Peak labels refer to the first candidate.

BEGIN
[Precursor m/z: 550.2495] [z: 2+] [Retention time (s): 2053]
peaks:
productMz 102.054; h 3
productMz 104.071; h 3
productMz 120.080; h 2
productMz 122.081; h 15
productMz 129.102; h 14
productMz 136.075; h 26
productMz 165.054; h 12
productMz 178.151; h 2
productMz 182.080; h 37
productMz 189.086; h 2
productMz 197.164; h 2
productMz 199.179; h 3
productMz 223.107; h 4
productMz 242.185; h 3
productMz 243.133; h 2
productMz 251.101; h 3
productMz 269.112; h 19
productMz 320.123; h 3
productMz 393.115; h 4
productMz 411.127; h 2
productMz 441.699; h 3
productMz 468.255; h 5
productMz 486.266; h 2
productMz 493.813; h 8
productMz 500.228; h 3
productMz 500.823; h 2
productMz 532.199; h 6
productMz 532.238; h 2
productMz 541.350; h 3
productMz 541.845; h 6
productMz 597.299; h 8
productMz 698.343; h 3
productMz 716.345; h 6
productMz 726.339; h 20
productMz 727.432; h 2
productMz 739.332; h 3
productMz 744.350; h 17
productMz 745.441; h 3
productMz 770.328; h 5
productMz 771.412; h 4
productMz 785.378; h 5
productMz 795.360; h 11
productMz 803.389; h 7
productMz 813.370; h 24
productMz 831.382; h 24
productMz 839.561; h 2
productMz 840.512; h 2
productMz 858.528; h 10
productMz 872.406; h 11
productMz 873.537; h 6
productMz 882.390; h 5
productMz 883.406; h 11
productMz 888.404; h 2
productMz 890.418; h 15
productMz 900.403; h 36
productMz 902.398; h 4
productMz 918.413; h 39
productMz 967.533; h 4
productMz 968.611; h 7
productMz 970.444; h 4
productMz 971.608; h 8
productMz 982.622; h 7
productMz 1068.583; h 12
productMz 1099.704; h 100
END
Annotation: 182.080 is y1 +Y | 269.112 is y2 +S | 770.328 is y6 | 883.406 is y7 +I | 970.444 is y8 +S | 486.266 is b4 | 744.350 is b6 +EE | 831.382 is b7 +S | 918.413 is b8 +S | 251.101 is y2-H2O | 468.255 is b4-H2O | 597.299 is b5-H2O | 726.339 is b6-H2O | 813.370 is b7-H2O | 900.403 is b8-H2O | 102.054 is a1 | 189.086 is a2 | 803.389 is a7 | 890.418 is a8 | 136.075 is imm. Y
Peptide: ESIREESSY [very high]
Chemical formula: C45H70N12O20; Calculated mass: 1098.4829 Da; Precursor error: +1.4 ppm; Share of listed intensity explained: 48%; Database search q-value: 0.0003; Source protein: Volume-regulated anion channel subunit LRRC8A (LRRC8A, Q8IWT6)

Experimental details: Conditions of this sample: organism: Homo sapiens infected with Mycobacterium bovis BCG; strain: THP-1; material: macrophage-like cells (PMA-differentiated); treatment: infection with BCG-GFP; extract: HLA class I-bound peptides (W6/32 immunoprecipitation); fraction: pooled odd HPLC fractions. These are peptides measured without any protease digest. Note that the instrument was Orbitrap Fusion Lumos.